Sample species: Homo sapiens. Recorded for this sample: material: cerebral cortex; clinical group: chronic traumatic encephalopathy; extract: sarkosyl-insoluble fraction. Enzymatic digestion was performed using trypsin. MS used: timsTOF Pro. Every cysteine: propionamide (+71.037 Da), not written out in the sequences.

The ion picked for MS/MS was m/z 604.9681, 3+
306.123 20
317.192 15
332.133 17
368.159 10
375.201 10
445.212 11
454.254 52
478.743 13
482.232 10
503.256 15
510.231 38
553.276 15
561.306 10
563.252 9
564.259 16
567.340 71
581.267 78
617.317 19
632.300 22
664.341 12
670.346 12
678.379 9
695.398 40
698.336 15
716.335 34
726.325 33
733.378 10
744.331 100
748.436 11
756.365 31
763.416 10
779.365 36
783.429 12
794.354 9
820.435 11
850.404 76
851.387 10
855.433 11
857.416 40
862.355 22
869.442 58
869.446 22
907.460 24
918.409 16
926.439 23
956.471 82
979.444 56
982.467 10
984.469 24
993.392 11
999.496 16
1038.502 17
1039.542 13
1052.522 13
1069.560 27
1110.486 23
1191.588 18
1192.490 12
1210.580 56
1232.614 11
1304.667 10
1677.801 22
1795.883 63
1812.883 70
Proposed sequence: HTEAAAYLSCQLHAAR
Chance of being right: 0.99
Formula: C77H121N25O24S
Monoisotopic mass: 1811.8737 Da
Mass error: +4.8 ppm
Source protein: Coiled-coil domain-containing 92B (CCDC92B, A0A8I5KY20)
Position in protein: 133-148
Taxon: Homo sapiens
Measured neutral mass: 1811.882 Da
Residues the ladder does not order: H1-E3, A14-R16
Ions assigned: 744.331 = b7+; 956.471 = y8+; 581.267 = b6+; 567.340 = y5+; 1812.883 = parent+; 869.442 = y7+; 454.254 = y4+; 857.416 = b8+; 695.398 = y6+; 510.231 = b5+; 779.365 = y14-NH3++; 716.335 = a7+; 726.325 = b7-H2O+; 1069.560 = y9+; 926.439 = b9-H2O+; 317.192 = y3+; 553.276 = a6+; 478.743 = y8++; 1052.522 = y9-NH3+; 1232.614 = y10+; 368.159 = b3+; 482.232 = a5+; 678.379 = y6-NH3+; 563.252 = b6-H2O+